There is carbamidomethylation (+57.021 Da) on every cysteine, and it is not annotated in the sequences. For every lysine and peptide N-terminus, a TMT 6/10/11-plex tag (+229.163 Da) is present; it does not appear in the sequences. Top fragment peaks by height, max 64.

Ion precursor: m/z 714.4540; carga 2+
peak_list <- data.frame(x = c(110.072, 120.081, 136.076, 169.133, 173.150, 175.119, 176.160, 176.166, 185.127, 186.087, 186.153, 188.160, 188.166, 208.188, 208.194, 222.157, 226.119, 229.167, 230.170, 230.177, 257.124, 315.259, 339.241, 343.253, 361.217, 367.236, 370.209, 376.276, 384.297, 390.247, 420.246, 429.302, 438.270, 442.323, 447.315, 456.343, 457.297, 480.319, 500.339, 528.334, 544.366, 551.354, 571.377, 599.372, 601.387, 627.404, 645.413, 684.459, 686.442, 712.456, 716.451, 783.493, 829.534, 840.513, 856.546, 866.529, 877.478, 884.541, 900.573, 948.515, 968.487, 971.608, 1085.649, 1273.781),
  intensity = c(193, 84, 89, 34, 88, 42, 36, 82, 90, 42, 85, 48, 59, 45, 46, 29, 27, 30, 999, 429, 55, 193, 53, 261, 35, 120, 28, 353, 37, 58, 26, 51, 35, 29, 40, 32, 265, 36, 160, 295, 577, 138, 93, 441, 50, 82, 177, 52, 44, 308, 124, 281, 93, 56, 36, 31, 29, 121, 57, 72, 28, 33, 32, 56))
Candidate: LNAALATPAK (confidence 99%)
Elemental formula: C59[13C]8H116N14[15N]2O17 | Calculated mass: 1426.8913 Da | Precursor error: +1.5 ppm | Share of listed intensity explained: 69% | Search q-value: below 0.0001 | Protein match: Midasin (MDN1, Q9NU22) | Protein's organism: Homo sapiens | Measured neutral mass: 1426.893 Da | Stretches of unproven order: none
Peaks accounted for: 185.127 is internal-AL; 186.087 is internal-NA; 230.170 is intact tag; 257.124 is internal-NAA; 315.259 is a1; 343.253 is b1; 370.209 is internal-NAAL; 376.276 is y1; 429.302 is a2; 447.315 is y2; 457.297 is b2; 500.339 is a3; 528.334 is b3; 544.366 is y3; 571.377 is a4; 599.372 is b4; 627.404 is y4-H2O; 645.413 is y4; 684.459 is a5; 712.456 is b5; 716.451 is y5; 783.493 is b6; 829.534 is y6; 856.546 is a7; 866.529 is b7-H2O; 884.541 is b7; 900.573 is y7; 971.608 is y8; 1085.649 is y9

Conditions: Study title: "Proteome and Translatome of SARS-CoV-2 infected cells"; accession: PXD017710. The sample was taken from Homo sapiens. Conditions of this sample: run type: fraction series; material: cells; fraction: 7. The proteins were cleaved with trypsin. Spectra from Q Exactive HF, fragmentation method HCD.